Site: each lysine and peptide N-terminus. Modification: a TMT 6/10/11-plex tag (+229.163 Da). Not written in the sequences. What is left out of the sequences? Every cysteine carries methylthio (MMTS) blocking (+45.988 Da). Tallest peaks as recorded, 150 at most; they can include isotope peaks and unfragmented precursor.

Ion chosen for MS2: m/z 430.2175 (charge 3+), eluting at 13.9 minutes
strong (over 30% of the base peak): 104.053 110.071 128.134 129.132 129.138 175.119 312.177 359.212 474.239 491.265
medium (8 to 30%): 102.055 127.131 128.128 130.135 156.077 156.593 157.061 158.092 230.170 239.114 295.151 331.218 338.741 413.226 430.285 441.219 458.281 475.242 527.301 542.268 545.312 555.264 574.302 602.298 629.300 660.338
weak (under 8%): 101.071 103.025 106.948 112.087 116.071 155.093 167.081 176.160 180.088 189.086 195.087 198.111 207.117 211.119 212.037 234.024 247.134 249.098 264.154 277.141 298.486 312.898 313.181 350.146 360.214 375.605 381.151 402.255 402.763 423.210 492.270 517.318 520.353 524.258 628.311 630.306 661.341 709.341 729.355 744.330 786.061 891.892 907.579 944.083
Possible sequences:
- EVSDSETHR, firm, 99%
Modifications: only the fixed ones
Molecular formula: C49[13C]4H86N15[15N]O21
Precursor error: +3.8 ppm
Intensity explained: 65%
Backbone bonds with an ion: 8 of 8
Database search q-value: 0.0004
Observed mass: 1287.631 Da
Peak annotations:
y1	175.119
y2	312.177
y2 2+	156.593
y3	413.226
y3 2+	207.117
y4	542.268
y5	629.300
y6	744.330
b1	359.212
b2	458.281
b3	545.312
b4	660.338
y1-NH3	158.092
y2-NH3	295.151
y3-H2O 2+	198.111
y4-H2O	524.258
b3-H2O	527.301
b5-H2O	729.355
a1	331.218
a3	517.318
int TH-CO	211.119
int TH	239.114
imm E	102.055
imm H	110.071
imm R-NH3	112.087
cleaved tag	230.170
reporter	127.131
reporter	128.128
reporter	128.134
reporter	129.132
reporter	129.138
reporter	130.135
y2 isotope	313.181
b1 isotope	360.214
y5 isotope	630.306
b4 isotope	661.341

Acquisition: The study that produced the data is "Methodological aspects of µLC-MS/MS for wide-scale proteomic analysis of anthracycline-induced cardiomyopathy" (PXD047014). The sample material stems from Oryctolagus cuniculus. Experimental condition: strain: New Zealand White; material: left ventricular myocardium; tmt channels: daunorubicin-treated and saline control, 3 animals each. The digesting enzyme was trypsin. Peptides were fragmented with HCD and the spectra were recorded on Q Exactive.